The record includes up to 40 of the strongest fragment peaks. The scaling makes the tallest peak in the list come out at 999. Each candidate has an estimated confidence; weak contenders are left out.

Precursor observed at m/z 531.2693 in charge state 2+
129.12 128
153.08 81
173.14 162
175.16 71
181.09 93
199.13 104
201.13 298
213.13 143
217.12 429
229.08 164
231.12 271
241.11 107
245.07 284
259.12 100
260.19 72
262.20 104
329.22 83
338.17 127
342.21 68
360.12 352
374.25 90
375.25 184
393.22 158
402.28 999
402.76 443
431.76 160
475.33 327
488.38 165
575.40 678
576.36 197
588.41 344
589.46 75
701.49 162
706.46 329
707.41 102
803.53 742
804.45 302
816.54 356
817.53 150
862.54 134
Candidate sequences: {"EEPMSLLSR": "confident, 99%"}
Mods: none | Chemical formula: C44H76N12O16S | Cleavages seen: 7 of 8 | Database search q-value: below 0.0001 | From protein: DUF7482 domain-containing protein (Nmar_1753, A9A2X2) | Neutral mass: 1060.524 Da
Annotation:
  402.28 y7^2
  803.53 y7
  575.40 y5
  706.46 y6
  804.45 y7+i
  231.12 a2
  576.36 y5+i
  375.25 y3
  488.38 y4
  338.17 b3-H2O
  241.11 b2-H2O
  262.20 y2
  707.41 y6+i
  259.12 b2
  175.16 y1

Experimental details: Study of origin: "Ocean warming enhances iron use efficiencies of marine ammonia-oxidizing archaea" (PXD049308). The sample is from Nitrosopumilus maritimus SCM1. Enzyme used for proteolysis: trypsin. Analysis was carried out on Orbitrap Fusion. Fragments were measured at unit resolution, so match them within 0.5 m/z.